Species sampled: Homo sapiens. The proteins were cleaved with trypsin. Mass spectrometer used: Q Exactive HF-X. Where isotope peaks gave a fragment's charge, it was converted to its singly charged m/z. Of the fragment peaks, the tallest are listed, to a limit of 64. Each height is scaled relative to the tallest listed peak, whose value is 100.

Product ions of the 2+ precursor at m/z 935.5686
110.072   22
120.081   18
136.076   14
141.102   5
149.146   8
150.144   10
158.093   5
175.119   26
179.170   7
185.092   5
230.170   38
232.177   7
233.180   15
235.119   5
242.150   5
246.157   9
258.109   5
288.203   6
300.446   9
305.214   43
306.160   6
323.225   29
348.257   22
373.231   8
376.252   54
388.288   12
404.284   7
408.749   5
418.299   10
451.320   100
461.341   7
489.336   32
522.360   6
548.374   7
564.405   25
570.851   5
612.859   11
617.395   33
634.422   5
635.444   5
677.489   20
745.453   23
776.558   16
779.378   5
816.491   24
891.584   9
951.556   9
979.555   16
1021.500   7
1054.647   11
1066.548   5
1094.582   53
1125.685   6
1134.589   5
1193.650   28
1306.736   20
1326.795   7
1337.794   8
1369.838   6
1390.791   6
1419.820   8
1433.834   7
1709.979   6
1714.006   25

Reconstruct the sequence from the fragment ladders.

The precursor ion (m/z 935.5686, charge 2+) has a neutral mass of 1869.123 Da.

y series, C-terminal residue first, counted from water plus a proton (19.018):
y1 451.320: +432.302 = K(+304.21)
y2 564.405: +113.085 = L/I
y3 677.489: +113.084 = L/I
y4 776.558: +99.069 = V
y5 891.584: +115.026 = D
y6 1054.647: +163.063 = Y
y7 1125.685: +71.038 = A
Spacing between the final y ion and MH+: 744.44 = an unassigned stretch

From a start of one proton (1.007), the b ions read from the N-terminal end:
b1 376.252: +375.245 = A with the terminal +304.21
b2 489.336: +113.084 = L/I
b3 617.395: +128.059 = Q
b4 745.453: +128.058 = Q
b5 816.491: +71.038 = A
b6 979.555: +163.064 = Y
b7 1094.582: +115.027 = D
b8 1193.650: +99.068 = V
b9 1306.736: +113.086 = L/I
b10 1419.820: +113.084 = L/I
(MH+ - H2O) less the final b ion: 432.30 = K(+304.21)

The matched peptide is (+304.21)-ALQQAYDVLIK(+304.21), calculated mass 1869.122 Da. The steps do not tell L from I, so the letters chosen there are not shown by the ladders.

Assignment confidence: confident, 99%
Identified fragments: [(136.076, "Imm-Y"), (242.150, "LQ internal"), (305.214, "whole tag"), (348.257, "a1"), (376.252, "b1"), (451.320, "y1"), (461.341, "a2"), (489.336, "b2"), (564.405, "y2"), (617.395, "b3"), (677.489, "y3"), (745.453, "b4"), (776.558, "y4"), (816.491, "b5"), (891.584, "y5"), (951.556, "a6"), (979.555, "b6"), (1054.647, "y6"), (1094.582, "b7"), (1125.685, "y7"), (1193.650, "b8"), (1306.736, "b9"), (1419.820, "b10")]